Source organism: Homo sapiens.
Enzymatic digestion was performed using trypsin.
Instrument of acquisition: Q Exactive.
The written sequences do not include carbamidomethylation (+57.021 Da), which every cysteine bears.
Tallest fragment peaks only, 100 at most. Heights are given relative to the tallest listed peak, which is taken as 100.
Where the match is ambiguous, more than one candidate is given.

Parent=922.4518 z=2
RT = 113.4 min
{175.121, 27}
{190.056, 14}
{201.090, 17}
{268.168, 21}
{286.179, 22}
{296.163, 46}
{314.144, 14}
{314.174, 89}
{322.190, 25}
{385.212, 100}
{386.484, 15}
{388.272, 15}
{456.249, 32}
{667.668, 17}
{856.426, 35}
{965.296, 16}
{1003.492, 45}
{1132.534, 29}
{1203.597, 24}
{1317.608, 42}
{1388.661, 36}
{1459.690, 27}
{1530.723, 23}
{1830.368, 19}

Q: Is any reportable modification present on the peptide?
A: Yes. Modification list: acetylation on the N-terminus.

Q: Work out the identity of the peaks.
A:
175.121	y1 +R
322.190	y2 +F
856.426	y6
1003.492	y7 +F
1132.534	y8 +E
1317.608	y10 +NA
1388.661	y11 +A
1459.690	y12 +A
1530.723	y13 +A
201.090	b2 +[Acetyl]-AS
314.174	b3 +L
385.212	b4 +A
456.249	b5 +A
296.163	b3-H2O
286.179	a3

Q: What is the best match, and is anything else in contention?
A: [Acetyl]-ASLAAANAEFCFNLFR (very strong, 99%)

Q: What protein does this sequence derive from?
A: Serpin B7 (SERPINB7, O75635), residues 2 to 17.

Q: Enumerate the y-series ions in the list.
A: y1, y2, y6, y7, y8, y10, y11, y12 and y13.